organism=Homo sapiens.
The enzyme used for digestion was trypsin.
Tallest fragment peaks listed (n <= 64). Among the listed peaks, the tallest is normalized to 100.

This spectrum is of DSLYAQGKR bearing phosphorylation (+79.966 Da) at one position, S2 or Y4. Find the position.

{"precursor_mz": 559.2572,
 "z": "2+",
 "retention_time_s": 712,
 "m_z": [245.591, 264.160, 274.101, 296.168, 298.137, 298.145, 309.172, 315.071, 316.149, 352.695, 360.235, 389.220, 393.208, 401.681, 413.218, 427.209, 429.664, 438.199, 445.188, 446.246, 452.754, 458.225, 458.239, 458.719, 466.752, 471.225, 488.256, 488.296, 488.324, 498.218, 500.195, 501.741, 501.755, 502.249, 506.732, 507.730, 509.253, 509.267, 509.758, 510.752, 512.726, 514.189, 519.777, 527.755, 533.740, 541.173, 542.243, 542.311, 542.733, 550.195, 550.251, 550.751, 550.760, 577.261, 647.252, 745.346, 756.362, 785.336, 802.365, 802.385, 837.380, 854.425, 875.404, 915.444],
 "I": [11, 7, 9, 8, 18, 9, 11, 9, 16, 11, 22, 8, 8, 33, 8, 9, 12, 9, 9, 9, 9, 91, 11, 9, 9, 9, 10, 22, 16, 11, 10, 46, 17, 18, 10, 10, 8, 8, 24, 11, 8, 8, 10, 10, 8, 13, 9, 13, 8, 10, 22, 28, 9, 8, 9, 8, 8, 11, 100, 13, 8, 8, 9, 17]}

The observation of y6²⁺ at 401.681, y7²⁺ at 458.225 and y6 at 802.365 is consistent with Y4 and inconsistent with S2. Y4 is the modified position, so the peptide reads DSLY(+79.97)AQGKR.

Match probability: 0.99
Fragment assignments: 298.137 b3-H2O | 315.071 internal Y(+79.97)A | 316.149 b3 | 360.235 y3 | 401.681 y6²⁺ | 458.225 y7²⁺ | 488.296 y4 | 501.741 y8²⁺ | 541.173 b4-H2O | 542.311 y5-NH3 | 550.251 precursor-H2O²⁺ | 550.751 precursor-H2O²⁺+i | 785.336 y6-NH3 | 802.365 y6 | 915.444 y7